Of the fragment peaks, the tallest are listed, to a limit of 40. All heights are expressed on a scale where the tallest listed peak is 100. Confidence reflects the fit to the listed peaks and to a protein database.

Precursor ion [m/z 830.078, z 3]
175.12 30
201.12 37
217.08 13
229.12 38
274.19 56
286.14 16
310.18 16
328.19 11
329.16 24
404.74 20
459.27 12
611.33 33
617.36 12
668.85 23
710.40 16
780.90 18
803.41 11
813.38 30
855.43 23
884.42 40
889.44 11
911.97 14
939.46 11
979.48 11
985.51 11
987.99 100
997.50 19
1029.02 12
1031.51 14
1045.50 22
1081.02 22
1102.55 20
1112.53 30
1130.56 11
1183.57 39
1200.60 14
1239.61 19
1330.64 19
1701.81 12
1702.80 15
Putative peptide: TDSGASFIAAQSLHADLSAADAAAAR
Estimated confidence: fairly confident, 90%
Close rivals: EVVADPTSEPDDERFVLISDVR [doubtful, 5%]
Elemental formula: C104H166N32O39; Matched intensity: 20%; Backbone bonds with an ion: 11 of 25; Protein match: Secreted protein (FRAAL3891, Q0RIY1); Position in protein: 65-90; Taxon: Frankia alni; Order not fixed by the main ion series: T1-D2, S3-A5, A9-L13, D16-L17, S18-D21
Annotation (first sequence): y1 175.12; b2 217.08; y5 459.27; y9 803.41; y18++ 855.43; y19++ 911.97; y20++ 985.51; y21++ 1029.02; y11 1031.51; y12 1102.55; y13 1239.61

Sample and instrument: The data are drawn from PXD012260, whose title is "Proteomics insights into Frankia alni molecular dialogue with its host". The sample was obtained from Frankia alni ACN14a. Conditions of this sample: strain: ACN14a. enzyme=trypsin. The spectra were recorded on Q Exactive.